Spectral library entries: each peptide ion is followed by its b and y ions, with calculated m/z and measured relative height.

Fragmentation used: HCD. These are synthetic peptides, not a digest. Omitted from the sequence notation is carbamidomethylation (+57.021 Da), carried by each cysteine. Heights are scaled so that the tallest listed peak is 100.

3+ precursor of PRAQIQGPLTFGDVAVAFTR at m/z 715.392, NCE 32
- 175.119 18 [y_1]
- 254.161 5 [b_2]
- 276.167 7 [y_2]
- 325.198 4 [b_3]
- 347.703 4 [b_6++]
- 376.214 12 [b_7++]
- 423.235 17 [y_3]
- 424.741 20 [b_8++]
- 453.257 18 [b_4]
- 481.283 14 [b_9++]
- 494.272 45 [y_4]
- 531.806 27 [b_10++]
- 566.341 23 [b_5]
- 593.341 51 [y_5]
- 605.341 3 [b_11++]
- 633.851 4 [b_12++]
- 664.378 88 [y_6]
- 691.365 28 [b_13++]
- 694.399 48 [b_6]
- 697.377 4 [y_13++]
- 740.899 7 [b_14++]
- 751.421 49 [b_7]
- 763.446 35 [y_7]
- 776.418 9 [b_15++]
- 878.473 25 [y_8]
- 910.489 4 [y_17++]
- 935.495 100 [y_9]
- 961.558 24 [b_9]
- 1062.605 13 [b_10]
- 1082.563 36 [y_10]
- 1183.611 26 [y_11]
- 1296.695 5 [y_12]
- 1381.722 6 [b_13]

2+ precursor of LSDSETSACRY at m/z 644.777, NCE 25
- 182.081 100 [y_1]
- 201.123 41 [b_2]
- 316.150 17 [b_3]
- 338.182 13 [y_2]
- 443.690 1 [y_7++]
- 487.206 3 [y_8++]
- 498.213 29 [y_3]
- 532.225 15 [b_5]
- 544.719 3 [y_9++]
- 569.250 27 [y_4]
- 588.235 8 [y_10++]
- 633.273 8 [b_6]
- 656.282 55 [y_5]
- 757.330 81 [y_6]
- 886.372 24 [y_7]
- 973.404 30 [y_8]
- 1088.431 44 [y_9]
- 1175.463 32 [y_10]

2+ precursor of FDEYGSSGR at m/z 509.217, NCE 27
- 175.119 2 [y_1]
- 232.117 1 [y_5++]
- 232.140 3 [y_2]
- 263.103 70 [b_2]
- 313.648 2 [y_6++]
- 319.172 9 [y_3]
- 378.170 1 [y_7++]
- 392.145 40 [b_3]
- 406.204 13 [y_4]
- 435.683 1 [y_8++]
- 463.226 100 [y_5]
- 555.209 4 [b_4]
- 612.230 1 [b_5]
- 626.289 78 [y_6]
- 699.262 1 [b_6]
- 755.332 66 [y_7]
- 870.359 36 [y_8]

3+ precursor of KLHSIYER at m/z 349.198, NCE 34
- 175.119 61 [y_1]
- 190.126 3 [b_3++]
- 233.642 2 [b_4++]
- 242.186 2 [b_2]
- 290.658 1 [y_4++]
- 304.162 29 [y_2]
- 379.245 7 [b_3]
- 402.704 14 [y_6++]
- 436.237 2 [b_7++]
- 459.246 3 [y_7++]
- 466.277 4 [b_4]
- 467.225 100 [y_3]
- 579.361 1 [b_5]
- 580.309 14 [y_4]
- 667.341 26 [y_5]
- 804.400 1 [y_6]

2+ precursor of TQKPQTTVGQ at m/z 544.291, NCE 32
- 147.076 54 [y_1]
- 204.098 100 [y_2]
- 230.114 60 [b_2]
- 303.166 12 [y_3]
- 358.208 7 [b_3]
- 393.211 8 [b_7++]
- 404.214 6 [y_4]
- 455.261 9 [b_4]
- 493.767 6 [y_9++]
- 505.262 6 [y_5]
- 583.320 5 [b_5]
- 684.367 7 [b_6]
- 730.373 21 [y_7]
- 785.415 19 [b_7]
- 858.468 43 [y_8]
- 884.484 30 [b_8]
- 941.505 12 [b_9]

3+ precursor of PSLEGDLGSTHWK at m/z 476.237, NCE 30
- 147.113 47 [y_1]
- 185.092 25 [b_2]
- 298.176 7 [b_3]
- 329.669 8 [y_5++]
- 333.192 24 [y_2]
- 358.180 24 [y_6++]
- 414.722 15 [y_7++]
- 427.219 17 [b_4]
- 470.251 28 [y_3]
- 565.267 12 [y_10++]
- 571.299 18 [y_4]
- 599.267 100 [b_6]
- 621.809 7 [y_11++]
- 658.331 30 [y_5]
- 665.325 19 [y_12++]
- 715.352 93 [y_6]
- 828.436 16 [y_7]
- 1000.485 16 [y_9]
- 1129.527 9 [y_10]

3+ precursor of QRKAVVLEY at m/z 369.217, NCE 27
- 182.081 100 [y_1]
- 285.167 2 [b_2]
- 292.187 3 [b_5++]
- 341.722 13 [b_6++]
- 398.264 10 [b_7++]
- 462.785 5 [b_8++]
- 484.299 6 [b_4]
- 583.367 19 [b_5]
- 682.436 13 [b_6]
- 795.520 2 [b_7]

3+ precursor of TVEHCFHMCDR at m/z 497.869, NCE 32
- 175.119 33 [y_1]
- 201.123 41 [b_2]
- 290.146 6 [y_2]
- 291.112 1 [y_4++]
- 330.166 2 [b_3]
- 359.642 16 [y_5++]
- 433.176 7 [y_6++]
- 450.177 37 [y_3]
- 456.195 5 [b_7++]
- 467.225 2 [b_4]
- 513.191 53 [y_7++]
- 581.217 75 [y_4]
- 581.721 100 [y_8++]
- 627.255 4 [b_5]
- 646.242 81 [y_9++]
- 659.244 2 [b_10++]
- 695.776 16 [y_10++]
- 718.276 50 [y_5]
- 774.324 3 [b_6]
- 865.344 48 [y_6]
- 911.383 2 [b_7]
- 1025.375 61 [y_7]
- 1162.434 1 [y_8]

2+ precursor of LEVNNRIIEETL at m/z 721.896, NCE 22
- 132.102 8 [y_1]
- 233.150 50 [y_2]
- 243.134 29 [b_2]
- 342.202 6 [b_3]
- 362.192 16 [y_3]
- 420.240 3 [b_7++]
- 456.245 1 [b_4]
- 476.782 4 [b_8++]
- 491.235 27 [y_4]
- 541.304 14 [b_9++]
- 600.833 7 [y_10++]
- 604.319 7 [y_5]
- 605.825 71 [b_10++]
- 656.349 100 [b_11++]
- 717.403 3 [y_6]
- 726.389 7 [b_6]
- 839.473 24 [b_7]
- 873.504 3 [y_7]
- 952.557 82 [b_8]
- 987.547 5 [y_8]
- 1081.600 41 [b_9]
- 1101.590 14 [y_9]
- 1200.658 18 [y_10]
- 1210.643 59 [b_10]
- 1311.690 6 [b_11]
- 1329.701 3 [y_11]

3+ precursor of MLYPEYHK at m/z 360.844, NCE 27
- 142.589 1 [y_2++]
- 147.113 8 [y_1]
- 224.121 8 [y_3++]
- 245.132 13 [b_2]
- 284.172 24 [y_2]
- 337.169 70 [y_5++]
- 408.195 4 [b_3]
- 418.701 15 [y_6++]
- 447.235 25 [y_3]
- 505.248 1 [b_4]
- 576.278 16 [y_4]
- 673.330 100 [y_5]
- 836.394 4 [y_6]

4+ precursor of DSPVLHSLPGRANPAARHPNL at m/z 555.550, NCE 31
- 132.102 5 [y_1]
- 203.066 22 [b_2]
- 246.145 4 [y_2]
- 300.119 2 [b_3]
- 343.198 21 [y_3]
- 399.187 7 [b_4]
- 438.246 2 [y_8++]
- 457.585 5 [y_13+++]
- 495.280 2 [y_14+++]
- 512.271 2 [b_5]
- 524.290 2 [y_15+++]
- 569.977 48 [y_16+++]
- 580.648 3 [b_17+++]
- 607.671 27 [y_17+++]
- 615.833 2 [b_12++]
- 626.334 18 [b_18+++]
- 636.358 2 [y_5]
- 637.347 3 [y_12++]
- 640.694 16 [y_18+++]
- 658.685 3 [b_19+++]
- 672.855 7 [b_13++]
- 673.045 100 [y_19+++]
- 685.874 48 [y_13++]
- 696.700 5 [b_20+++]
- 702.056 3 [y_20+++]
- 707.395 8 [y_6]
- 721.381 3 [b_14++]
- 742.416 9 [y_14++]
- 778.432 2 [y_7]
- 785.932 33 [y_15++]
- 849.446 2 [b_8]
- 854.461 12 [y_16++]
- 870.469 2 [b_17++]
- 911.003 4 [y_17++]

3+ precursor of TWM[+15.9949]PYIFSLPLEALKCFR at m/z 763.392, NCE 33
- 175.119 48 [y_1]
- 288.134 18 [b_2]
- 435.170 15 [b_3]
- 567.310 40 [y_9++]
- 610.313 12 [y_4]
- 667.368 20 [y_11++]
- 723.397 15 [y_5]
- 740.903 21 [y_12++]
- 794.434 18 [y_6]
- 923.477 17 [y_7]
- 927.503 23 [y_15++]
- 1133.614 100 [y_9]
- 1246.698 17 [y_10]
- 1333.730 26 [y_11]
- 1480.798 14 [y_12]
- 1593.882 13 [y_13]